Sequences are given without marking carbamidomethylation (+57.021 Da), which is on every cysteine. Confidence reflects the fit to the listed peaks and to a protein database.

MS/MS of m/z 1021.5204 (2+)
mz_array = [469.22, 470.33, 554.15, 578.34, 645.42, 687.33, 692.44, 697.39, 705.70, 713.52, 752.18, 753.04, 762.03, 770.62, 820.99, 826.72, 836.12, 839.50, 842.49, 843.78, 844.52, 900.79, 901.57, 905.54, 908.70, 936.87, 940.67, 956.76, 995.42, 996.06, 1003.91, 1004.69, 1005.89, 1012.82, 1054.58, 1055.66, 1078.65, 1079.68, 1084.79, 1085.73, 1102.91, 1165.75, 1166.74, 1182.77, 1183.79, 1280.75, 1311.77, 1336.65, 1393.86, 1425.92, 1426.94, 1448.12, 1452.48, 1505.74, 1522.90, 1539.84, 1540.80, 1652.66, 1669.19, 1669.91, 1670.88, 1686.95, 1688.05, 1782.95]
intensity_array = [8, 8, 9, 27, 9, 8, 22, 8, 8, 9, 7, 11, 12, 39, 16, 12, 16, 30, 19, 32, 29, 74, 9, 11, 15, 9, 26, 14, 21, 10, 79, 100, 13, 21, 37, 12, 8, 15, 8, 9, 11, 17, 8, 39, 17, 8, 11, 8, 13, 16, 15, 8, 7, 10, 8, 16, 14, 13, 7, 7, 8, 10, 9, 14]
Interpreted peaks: 578.34 y5, 692.44 y6, 839.50 y7, 940.67 y8, 1054.58 y9, 1182.77 y10, 1311.77 y11, 1425.92 y12, 1539.84 y13, 770.62 y13^2, 1686.95 y14, 843.78 y14^2, 900.79 y15^2, 1669.91 y14-17, 1782.95 y15-17, 842.49 b7-18, 713.52 b6-18 or y12^2, 1012.82 p-18^2, 1055.66 y9+i, 1183.79 y10+i, 1426.94 y12+i, 1540.80 y13+i, 1670.88 y14-17+i, 1688.05 y14+i
Leading candidate: EIIFNNEKNTFNGFLNK
Estimated confidence: 0.99
Modified residues: none
Theoretical neutral mass: 2041.0269 Da
Precursor error: -0.3 ppm
Share of listed intensity explained: 47%
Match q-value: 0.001
Source protein: MutT/nudix family protein (NWMN_1571, A0A0H3KGZ4)
Protein positions: 14-30
Precursor neutral mass: 2041.026 Da
Residues the ladder does not order: E1-I2, G13-K17

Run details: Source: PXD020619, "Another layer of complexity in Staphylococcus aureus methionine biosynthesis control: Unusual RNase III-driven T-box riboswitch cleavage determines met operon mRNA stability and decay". The analysed material came from Staphylococcus aureus subsp. aureus str. Newman. The sample: strain: Newman; material: cells; medium: chemically defined medium without methionine; treatment: methionine addition after methionine deprivation; dose: 10 mM methionine. Digest: trypsin. The fragment scans are low resolution (about ±0.5 m/z).